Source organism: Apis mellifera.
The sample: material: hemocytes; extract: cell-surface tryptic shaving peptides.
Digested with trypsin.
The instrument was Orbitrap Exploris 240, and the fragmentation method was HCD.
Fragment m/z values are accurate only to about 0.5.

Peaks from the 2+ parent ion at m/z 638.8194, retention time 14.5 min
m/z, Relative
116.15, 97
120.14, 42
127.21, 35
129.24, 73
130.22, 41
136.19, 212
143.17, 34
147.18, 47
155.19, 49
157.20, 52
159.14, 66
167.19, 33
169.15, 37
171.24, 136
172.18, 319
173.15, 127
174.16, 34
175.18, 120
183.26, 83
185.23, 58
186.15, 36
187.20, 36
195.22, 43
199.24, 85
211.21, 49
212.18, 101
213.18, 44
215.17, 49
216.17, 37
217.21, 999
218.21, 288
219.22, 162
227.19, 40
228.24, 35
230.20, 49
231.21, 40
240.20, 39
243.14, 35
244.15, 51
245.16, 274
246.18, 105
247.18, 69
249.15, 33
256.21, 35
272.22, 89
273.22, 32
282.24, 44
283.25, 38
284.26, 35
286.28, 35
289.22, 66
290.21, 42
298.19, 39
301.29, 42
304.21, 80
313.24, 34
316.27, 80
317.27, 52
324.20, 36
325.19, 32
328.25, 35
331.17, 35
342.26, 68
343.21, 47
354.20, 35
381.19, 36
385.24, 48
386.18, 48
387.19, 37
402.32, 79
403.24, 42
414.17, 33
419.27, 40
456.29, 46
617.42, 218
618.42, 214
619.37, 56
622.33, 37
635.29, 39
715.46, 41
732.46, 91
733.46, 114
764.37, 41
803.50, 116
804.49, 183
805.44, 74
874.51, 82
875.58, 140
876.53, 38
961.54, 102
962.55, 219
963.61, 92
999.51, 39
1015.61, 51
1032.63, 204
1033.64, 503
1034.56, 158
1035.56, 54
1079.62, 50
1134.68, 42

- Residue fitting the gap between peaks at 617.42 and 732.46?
  The match is aspartate (D): gap 115.04, residue mass 115.03.

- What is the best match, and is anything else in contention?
  - MIASAADSQLGGR (high, 99%)

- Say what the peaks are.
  [(157.20, "y1-18"), (175.18, "y1"), (215.17, "y2-17"), (217.21, "a2"), (227.19, "b2-18"), (245.16, "b2"), (272.22, "y3-17"), (289.22, "y3"), (298.19, "b3-18"), (316.27, "b3"), (402.32, "y4"), (456.29, "b5-18"), (617.42, "y6"), (715.46, "y7-17"), (732.46, "y7"), (803.50, "y8"), (874.51, "y9"), (875.58, "b9"), (876.53, "b9 iso1"), (961.54, "y10"), (1015.61, "y11-17"), (1032.63, "y11")]